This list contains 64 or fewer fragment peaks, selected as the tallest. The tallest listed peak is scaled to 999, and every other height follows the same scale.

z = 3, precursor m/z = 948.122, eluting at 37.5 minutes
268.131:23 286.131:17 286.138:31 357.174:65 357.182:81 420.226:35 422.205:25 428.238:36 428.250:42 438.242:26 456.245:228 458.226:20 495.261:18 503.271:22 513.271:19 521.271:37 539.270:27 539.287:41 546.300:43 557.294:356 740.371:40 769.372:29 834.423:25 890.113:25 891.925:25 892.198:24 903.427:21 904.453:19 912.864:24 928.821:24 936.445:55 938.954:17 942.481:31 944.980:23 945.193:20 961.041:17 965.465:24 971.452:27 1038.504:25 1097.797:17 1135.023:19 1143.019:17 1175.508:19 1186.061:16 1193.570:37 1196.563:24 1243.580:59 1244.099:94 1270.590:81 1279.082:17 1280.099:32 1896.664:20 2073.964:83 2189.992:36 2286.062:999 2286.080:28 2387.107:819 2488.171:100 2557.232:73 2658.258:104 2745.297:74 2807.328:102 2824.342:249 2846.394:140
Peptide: PSTAVTPDGSFDNGIITHEYGHGISNR [99%]
Chemical formula: C122H184N36O43
Calculated monoisotopic mass: 2841.3318 Da
Share of listed intensity explained: 68%
Neutral mass: 2841.344 Da
Cleavage: one end was not made by the enzyme
Order taken from the database: P7-D8, G9-S10, N13-I16, T17-E19, G21-H22, G23-R27
Fragment matches: 2286.062 y21 | 2387.107 y22 | 557.294 b6 | 456.245 b5 | 2658.258 y25 | 2073.964 y19 | 1270.590 y11 | 2745.297 y26 | 2557.232 y24 | 357.174 b4 | 1243.580 y23^2+ | 546.300 y5 | 428.250 a5 | 539.287 b6-H2O | 740.371 y7 | 286.138 b3 | 769.372 b8 | 438.242 b5-H2O | 834.423 y15^2+ | 891.925 y16^2+ | 965.465 y17^2+ | 268.131 b3-H2O | 903.427 y8 | 1135.023 y21-NH3^2+ | 1175.508 b12 | 1279.082 y24^2+

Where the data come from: The sample derives from Chryseobacterium nematophagum. The digestion used trypsin. MS used: timsTOF HT.